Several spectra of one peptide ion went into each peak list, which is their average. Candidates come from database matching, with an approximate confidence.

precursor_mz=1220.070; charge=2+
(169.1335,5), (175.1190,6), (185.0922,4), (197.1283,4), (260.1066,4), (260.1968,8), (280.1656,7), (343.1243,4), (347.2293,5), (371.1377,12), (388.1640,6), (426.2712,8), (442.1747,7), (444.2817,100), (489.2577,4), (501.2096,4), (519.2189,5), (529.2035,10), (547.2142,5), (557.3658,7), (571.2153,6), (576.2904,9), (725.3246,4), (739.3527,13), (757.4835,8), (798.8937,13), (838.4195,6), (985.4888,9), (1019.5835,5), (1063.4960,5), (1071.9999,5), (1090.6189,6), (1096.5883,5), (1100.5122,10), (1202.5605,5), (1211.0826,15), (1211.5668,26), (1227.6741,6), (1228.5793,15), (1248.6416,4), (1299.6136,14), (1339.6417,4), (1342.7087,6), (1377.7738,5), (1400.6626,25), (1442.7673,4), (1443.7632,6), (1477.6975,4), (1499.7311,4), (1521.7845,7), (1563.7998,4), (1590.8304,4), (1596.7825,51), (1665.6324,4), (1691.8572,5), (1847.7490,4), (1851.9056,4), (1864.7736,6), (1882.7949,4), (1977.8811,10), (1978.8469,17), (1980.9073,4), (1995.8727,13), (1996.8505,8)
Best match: QMQAEC[Carbamidomethyl]TFTN[Deamidated]HAFDSLIPSLK - secure
Modified residues: carbamidomethylation on C6 and deamidation on N10; Formula: C106H163N27O35S2; Share of listed intensity explained: 54%; Bond coverage: 16 of 20; Source protein: ABC transporter arginine-binding protein 1 (artJ, P30860); Organism: Escherichia coli; Order not fixed by the main ion series: Q1-M2, F13-D14, S15-L16, L20-K21
Matched peaks: 185.0922 -> int PS | 260.1066 -> b2 | 260.1968 -> y2 | 347.2293 -> y3 | 371.1377 -> b3-17 | 388.1640 -> b3 | 426.2712 -> y4-18 | 442.1747 -> b4-17 | 444.2817 -> y4 | 501.2096 -> int FTN[Deamidated]H | 557.3658 -> y5 | 571.2153 -> b5-17 | 757.4835 -> y7 | 1019.5835 -> y9 | 1090.6189 -> y10 | 1211.0826 -> precursor-18(2+) | 1211.5668 -> precursor-17(2+) | 1227.6741 -> y11 | 1342.7087 -> y12 | 1443.7632 -> y13 | 1590.8304 -> y14 | 1665.6324 -> b14-17 | 1691.8572 -> y15 | 1851.9056 -> y16 | 1864.7736 -> b16-18 | 1882.7949 -> b16 | 1977.8811 -> b17-18 | 1978.8469 -> b17-17 | 1980.9073 -> y17 | 1995.8727 -> b17 | 1996.8505 -> b17 iso1

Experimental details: Organism: Escherichia coli. For these spectra the fragmentation method was HCD.